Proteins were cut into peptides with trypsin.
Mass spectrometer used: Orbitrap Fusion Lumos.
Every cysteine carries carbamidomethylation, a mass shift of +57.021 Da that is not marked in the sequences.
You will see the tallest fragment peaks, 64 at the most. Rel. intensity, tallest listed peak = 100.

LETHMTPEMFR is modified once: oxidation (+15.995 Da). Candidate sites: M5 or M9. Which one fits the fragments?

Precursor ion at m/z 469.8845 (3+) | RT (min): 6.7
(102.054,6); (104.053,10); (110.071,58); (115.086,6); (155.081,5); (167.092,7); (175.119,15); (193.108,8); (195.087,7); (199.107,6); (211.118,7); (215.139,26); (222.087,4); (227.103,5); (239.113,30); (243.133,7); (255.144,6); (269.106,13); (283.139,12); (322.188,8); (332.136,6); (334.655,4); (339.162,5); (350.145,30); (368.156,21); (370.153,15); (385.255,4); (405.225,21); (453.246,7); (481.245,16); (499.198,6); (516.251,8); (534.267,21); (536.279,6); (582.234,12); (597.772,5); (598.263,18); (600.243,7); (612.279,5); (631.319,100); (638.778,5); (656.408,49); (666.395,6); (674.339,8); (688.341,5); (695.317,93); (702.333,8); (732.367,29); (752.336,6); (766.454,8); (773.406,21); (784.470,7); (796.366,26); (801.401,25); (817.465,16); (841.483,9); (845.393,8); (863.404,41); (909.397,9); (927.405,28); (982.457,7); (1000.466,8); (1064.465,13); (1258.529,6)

The peptide is LETHMTPEM(+15.99)FR, with the modification on M9. Fits M9, not M5: y4 at 598.263, y5 at 695.317 and y6 at 796.366.

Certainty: almost certain, 99%
Peaks accounted for: E immonium at 102.05, M immonium at 104.05, H immonium at 110.07, y1 at 175.12, a2 at 215.14, b2 at 243.13, y2 at 322.19, internal ETH-H2O at 350.15, internal ETH at 368.16, internal THM at 370.15, y3-CH4SO at 405.23, a4 at 453.25, b4 at 481.25, internal ETHM at 499.20, y4-CH4SO at 534.27, y4 at 598.26, b5 at 612.28, y5-CH4SO at 631.32, y10-H2O(2+) at 638.78, y5 at 695.32, y6-CH4SO at 732.37, y6 at 796.37, y7-CH4SO at 863.40, y7-H2O at 909.40, y7 at 927.41, y8-CH4SO at 1000.47, y8 at 1064.47